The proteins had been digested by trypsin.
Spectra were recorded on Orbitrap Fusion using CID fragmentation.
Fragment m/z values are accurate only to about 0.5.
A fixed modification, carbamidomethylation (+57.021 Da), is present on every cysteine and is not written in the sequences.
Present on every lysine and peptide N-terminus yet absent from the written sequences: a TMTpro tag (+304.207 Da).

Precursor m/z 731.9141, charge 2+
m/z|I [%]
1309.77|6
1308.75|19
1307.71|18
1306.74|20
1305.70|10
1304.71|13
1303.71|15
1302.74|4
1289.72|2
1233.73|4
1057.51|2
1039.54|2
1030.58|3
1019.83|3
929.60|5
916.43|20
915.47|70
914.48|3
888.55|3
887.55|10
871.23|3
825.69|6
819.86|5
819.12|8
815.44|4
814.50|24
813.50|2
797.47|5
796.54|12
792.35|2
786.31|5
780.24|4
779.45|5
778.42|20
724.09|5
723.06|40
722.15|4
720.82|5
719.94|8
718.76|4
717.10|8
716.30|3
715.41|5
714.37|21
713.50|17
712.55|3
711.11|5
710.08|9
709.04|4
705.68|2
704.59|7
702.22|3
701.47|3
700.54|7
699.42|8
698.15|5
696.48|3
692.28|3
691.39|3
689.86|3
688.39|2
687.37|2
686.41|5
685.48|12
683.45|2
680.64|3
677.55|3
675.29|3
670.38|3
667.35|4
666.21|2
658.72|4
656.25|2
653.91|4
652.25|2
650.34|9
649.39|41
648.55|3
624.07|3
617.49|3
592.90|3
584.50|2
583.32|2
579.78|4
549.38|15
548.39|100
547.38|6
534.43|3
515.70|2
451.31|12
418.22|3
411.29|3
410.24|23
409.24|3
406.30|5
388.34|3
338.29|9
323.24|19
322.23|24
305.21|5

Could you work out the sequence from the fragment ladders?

The precursor has m/z 731.9141 and charge 2+, which gives a neutral mass of 1461.814 Da.

y ions in order from the C-terminus, measured from water plus a proton (19.018):
y1 451.31: +432.29 = K(+304.21)
y2 548.39: +97.08 = P
y3 685.48: +137.09 = H
y4 814.50: +129.02 = E
y5 929.60: +115.10 = D
y6 1057.51: +127.91 = Q
From the end of the y ladder to the whole peptide (MH+): 405.31 = T with the terminal +304.21

With a proton (1.007) as the starting point, the b ladder from the N-terminus reads:
b1 406.30: +405.29 = T with the terminal +304.21
b2 534.43: +128.13 = Q
b3 649.39: +114.96 = D
b4 778.42: +129.03 = E
b5 915.47: +137.05 = H
Taking water and the last b ion from MH+ leaves 529.34 = perhaps K(+304.21) + P (order unknown)

The matched peptide is TQDEHPK, calculated mass 1461.807 Da.

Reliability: 99%
Fragment ions:
y1 451.31
y2 548.39
y3 685.48
y4 814.50
y5 929.60
y6 1057.51
b1 406.30
b2 534.43
b3 649.39
b4 778.42
b5 915.47
y4-H2O 796.54
y6-H2O 1039.54
precursor-H2O++ 723.06
y2 M+1 549.38
b3 M+1 650.34
y3 M+1 686.41
b4 M+1 779.45
y4 M+1 815.44
b5 M+1 916.43